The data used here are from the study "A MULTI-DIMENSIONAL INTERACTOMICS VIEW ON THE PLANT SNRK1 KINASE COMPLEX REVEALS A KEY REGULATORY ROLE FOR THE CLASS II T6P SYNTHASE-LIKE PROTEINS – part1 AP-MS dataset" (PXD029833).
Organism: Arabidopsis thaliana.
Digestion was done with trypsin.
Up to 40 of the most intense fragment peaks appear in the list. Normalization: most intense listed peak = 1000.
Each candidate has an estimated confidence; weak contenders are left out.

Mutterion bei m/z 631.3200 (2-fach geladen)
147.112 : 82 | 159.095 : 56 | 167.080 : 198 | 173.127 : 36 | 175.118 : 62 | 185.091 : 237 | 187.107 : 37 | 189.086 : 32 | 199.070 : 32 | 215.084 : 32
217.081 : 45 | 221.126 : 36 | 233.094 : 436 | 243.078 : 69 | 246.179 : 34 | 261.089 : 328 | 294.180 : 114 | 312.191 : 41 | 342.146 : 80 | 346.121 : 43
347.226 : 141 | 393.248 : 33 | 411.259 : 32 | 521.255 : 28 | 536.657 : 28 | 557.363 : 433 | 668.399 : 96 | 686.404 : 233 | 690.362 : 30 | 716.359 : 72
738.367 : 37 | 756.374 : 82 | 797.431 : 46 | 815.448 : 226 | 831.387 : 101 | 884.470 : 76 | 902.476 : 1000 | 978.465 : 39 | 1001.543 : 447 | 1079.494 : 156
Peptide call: EMVSEEPLTVK
Estimated confidence: 99%
Alternative assignments: none
Modified residues: none; Molecular formula: C54H92N12O20S; Precursor mass error: -1.4 ppm; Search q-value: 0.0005; Observed mass: 1260.625 Da; Order taken from the database: E1-M2, P7-L8
Identified fragments: 902.476 is y8, 1001.543 is y9, 233.094 is a2, 557.363 is y5, 261.089 is b2, 686.404 is y6, 815.448 is y7, 347.226 is y3, 294.180 is int PLT-H2O, 668.399 is y6-H2O, 147.112 is y1, 342.146 is b3-H2O, 884.470 is y8-H2O, 243.078 is b2-H2O, 797.431 is y7-H2O, 217.081 is int SE, 346.121 is int SEE, 312.191 is int PLT, 187.107 is int VS, 246.179 is y2, 411.259 is int PLTV, 189.086 is int SE-CO, 199.070 is int SE-H2O